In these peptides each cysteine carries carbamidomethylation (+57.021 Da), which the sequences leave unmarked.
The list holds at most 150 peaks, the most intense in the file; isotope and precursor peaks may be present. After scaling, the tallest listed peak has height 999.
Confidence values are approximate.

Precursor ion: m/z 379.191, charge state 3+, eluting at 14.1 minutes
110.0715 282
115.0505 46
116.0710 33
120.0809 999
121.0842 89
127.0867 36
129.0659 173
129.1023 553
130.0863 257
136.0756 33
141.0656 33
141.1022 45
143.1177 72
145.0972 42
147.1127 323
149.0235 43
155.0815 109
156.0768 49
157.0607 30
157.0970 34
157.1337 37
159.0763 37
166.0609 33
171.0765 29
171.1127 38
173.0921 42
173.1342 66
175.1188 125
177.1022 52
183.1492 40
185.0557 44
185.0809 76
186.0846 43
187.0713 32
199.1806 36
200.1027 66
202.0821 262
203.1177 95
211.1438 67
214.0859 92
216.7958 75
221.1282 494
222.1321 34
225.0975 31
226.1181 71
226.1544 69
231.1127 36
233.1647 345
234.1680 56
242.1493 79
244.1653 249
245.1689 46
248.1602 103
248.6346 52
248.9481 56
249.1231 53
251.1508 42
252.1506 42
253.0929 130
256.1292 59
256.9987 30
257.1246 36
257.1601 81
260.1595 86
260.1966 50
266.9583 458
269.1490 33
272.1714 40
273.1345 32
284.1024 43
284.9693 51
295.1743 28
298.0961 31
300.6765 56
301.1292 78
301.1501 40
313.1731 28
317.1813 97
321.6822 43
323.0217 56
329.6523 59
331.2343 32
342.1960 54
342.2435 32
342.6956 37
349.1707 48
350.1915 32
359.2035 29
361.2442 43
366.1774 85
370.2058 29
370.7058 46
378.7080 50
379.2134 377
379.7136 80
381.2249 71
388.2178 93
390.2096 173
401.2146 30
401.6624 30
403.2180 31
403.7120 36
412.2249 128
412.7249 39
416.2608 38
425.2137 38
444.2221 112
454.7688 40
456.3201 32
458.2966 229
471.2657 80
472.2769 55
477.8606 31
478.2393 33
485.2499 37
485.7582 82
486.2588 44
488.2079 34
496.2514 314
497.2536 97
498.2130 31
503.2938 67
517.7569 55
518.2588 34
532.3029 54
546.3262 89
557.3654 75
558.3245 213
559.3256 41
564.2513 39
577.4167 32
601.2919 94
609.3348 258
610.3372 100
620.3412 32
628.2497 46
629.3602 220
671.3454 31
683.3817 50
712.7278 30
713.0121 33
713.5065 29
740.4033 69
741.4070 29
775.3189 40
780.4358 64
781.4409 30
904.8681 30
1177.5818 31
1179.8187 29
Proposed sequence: TFM(ox)GHSQAIK
Probability: 99%
Modified residues: oxidation on M3
Calculated mass: 1134.5492 Da
Matched intensity: 31%
Bonds covered: 8 of 9
Protein match: Pre-mRNA-processing factor 17 (A0A0F7SRN1)
Protein positions: 340-349
Precursor neutral mass: 1134.551 Da
Order not shown by the fragments: S6-Q7
Interpreted peaks:
147.1127: y_1
260.1966: y_2
331.2343: y_3
546.3262: y_5
683.3817: y_6
342.1960: y_6++
740.4033: y_7
370.7058: y_7++
444.2221: y_8++
517.7569: y_9++
249.1231: b_2
129.1023: y_1-H2O
130.0863: y_1-NH3
412.2249: y_8-CH4SO++
485.7582: y_9-CH4SO++
231.1127: b_2-H2O
221.1282: a_2
110.0715: imm H
120.0809: imm F
121.0842: imm F iso1
222.1321: a_2 iso1
342.6956: y_6++ iso1
412.7249: y_8-CH4SO++ iso1
486.2588: y_9-CH4SO++ iso1
518.2588: y_9++ iso1
741.4070: y_7 iso1
Likely co-fragmented peptide: SNVPITK (2+), giving b_2 202.0821, y_2 248.1602, b_3 301.1501, y_3 361.2442, y_4 458.2966, y_5 557.3654

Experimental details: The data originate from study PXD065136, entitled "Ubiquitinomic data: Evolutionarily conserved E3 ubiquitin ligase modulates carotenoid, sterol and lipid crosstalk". Sample organism: Phaffia rhodozyma. Conditions of this sample: strain: CBS 6938; material: cells; time: 12 h culture; extract: K-ε-GG ubiquitin remnant peptide enrichment. Proteolysis was carried out with trypsin. The instrument in this experiment was Q Exactive HF-X; ions were fragmented by HCD.